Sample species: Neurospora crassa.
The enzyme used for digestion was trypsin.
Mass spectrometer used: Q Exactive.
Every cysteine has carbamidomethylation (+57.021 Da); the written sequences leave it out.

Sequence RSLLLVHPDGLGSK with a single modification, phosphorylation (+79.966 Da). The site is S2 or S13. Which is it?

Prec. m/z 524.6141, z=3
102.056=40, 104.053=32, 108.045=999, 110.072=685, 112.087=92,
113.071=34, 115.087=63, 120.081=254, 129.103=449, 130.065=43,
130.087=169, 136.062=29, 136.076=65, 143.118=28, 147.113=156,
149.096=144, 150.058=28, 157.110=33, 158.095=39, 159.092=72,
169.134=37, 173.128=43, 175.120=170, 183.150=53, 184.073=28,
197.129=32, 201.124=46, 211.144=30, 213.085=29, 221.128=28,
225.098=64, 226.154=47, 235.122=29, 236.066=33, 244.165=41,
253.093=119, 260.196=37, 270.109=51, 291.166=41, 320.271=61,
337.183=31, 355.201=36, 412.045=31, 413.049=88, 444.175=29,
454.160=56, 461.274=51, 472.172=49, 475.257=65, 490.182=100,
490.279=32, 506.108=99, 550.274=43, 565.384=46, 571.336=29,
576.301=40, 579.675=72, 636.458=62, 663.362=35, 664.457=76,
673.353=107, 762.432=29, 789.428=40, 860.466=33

Modification at S2 explains y5 at 461.274, b4 at 550.274 and y7 at 673.353; modification at S13 does not. Localized to S2: RS(+79.97)LLLVHPDGLGSK.

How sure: high
Ion assignments: y1 = 147.113 | y3 = 291.166 | y5 = 461.274 | y6 = 576.301 | y7 = 673.353 | y7++ = 337.183 | b4 = 550.274 | b5 = 663.362 | b6 = 762.432 | y1-H2O = 129.103 | y1-NH3 = 130.087 | b5-H3PO4 = 565.384 | b6-H3PO4 = 664.457 | int(PDG) = 270.109 | immonium H = 110.072 | immonium R-NH3 = 112.087